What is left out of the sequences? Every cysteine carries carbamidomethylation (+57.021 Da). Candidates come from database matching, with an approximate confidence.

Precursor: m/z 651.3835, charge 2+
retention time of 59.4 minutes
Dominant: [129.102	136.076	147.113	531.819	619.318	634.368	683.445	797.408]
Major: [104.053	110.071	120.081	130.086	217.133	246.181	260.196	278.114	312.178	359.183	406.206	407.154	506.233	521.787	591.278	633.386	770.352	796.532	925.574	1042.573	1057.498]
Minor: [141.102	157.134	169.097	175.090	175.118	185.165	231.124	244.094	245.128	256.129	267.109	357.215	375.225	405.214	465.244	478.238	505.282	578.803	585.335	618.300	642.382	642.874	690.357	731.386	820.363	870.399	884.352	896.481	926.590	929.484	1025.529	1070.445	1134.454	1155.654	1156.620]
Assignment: [Gln->pyro-Glu]-QKHELPVNLLK
ID confidence: high
PTMs: cyclisation to pyroglutamate on the N-terminus | Molecular formula: C60H100N16O16 | Theoretical neutral mass: 1300.7503 Da | Explained intensity: 44% | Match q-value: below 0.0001 | Order not shown by the fragments: Q1-K2, P6-N8
Identified fragments:
110.071	Imm-H
129.102	y1-H2O
130.086	y1-NH3
147.113	y1
260.196	y2
359.183	b3-H2O
465.244	b8²⁺
478.238	a4
506.233	b4
521.787	b9²⁺
531.819	y9²⁺
619.318	b5
642.382	precursor-H2O²⁺
642.874	precursor-NH3²⁺
683.445	y6
796.532	y7
925.574	y8
929.484	b8
1025.529	b9-NH3
1042.573	b9
1155.654	b10

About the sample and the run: Digestion of the proteins employed trypsin. These are HCD spectra acquired on Orbitrap Exploris 480.